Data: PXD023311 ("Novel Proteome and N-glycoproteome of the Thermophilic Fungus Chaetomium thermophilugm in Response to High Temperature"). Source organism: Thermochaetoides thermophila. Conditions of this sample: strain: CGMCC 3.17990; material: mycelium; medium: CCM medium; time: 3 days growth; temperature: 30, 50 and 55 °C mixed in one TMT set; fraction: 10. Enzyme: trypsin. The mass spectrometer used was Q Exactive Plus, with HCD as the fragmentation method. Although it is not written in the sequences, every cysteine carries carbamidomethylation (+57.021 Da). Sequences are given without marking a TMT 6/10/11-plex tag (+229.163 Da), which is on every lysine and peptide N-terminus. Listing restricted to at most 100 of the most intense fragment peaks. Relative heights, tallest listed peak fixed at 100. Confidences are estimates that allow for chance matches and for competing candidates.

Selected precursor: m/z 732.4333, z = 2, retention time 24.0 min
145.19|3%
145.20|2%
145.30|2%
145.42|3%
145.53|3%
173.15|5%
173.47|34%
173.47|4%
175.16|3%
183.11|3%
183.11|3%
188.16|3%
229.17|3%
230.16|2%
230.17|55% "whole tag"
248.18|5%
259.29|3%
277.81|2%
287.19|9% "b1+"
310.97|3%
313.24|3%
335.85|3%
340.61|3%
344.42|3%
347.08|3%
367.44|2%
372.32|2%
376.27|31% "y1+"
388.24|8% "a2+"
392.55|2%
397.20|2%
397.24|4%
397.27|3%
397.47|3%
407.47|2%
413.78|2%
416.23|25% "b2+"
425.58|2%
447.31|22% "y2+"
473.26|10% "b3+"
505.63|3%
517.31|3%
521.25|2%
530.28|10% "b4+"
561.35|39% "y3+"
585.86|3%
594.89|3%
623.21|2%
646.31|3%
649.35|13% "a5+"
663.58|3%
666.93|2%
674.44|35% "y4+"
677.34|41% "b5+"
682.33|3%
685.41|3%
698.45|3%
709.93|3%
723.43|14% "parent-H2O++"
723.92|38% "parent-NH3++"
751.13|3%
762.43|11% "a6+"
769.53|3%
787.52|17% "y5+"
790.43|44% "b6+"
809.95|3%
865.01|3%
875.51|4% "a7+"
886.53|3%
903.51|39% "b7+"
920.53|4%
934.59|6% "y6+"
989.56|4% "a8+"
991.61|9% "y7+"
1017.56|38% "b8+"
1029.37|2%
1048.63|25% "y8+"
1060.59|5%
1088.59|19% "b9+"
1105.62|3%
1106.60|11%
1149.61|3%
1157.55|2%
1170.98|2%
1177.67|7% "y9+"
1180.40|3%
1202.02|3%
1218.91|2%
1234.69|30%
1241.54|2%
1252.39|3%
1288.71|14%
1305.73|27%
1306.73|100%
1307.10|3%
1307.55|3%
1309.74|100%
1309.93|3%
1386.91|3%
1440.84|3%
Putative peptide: GEGGFLLNAK (0.99)
Chemical formula: C61[13C]8H112N14[15N]2O18
Precursor mass error: -2.0 ppm
Bonds covered: 9 of 9
Species: Chaetomium thermophilum
Observed mass: 1462.852 Da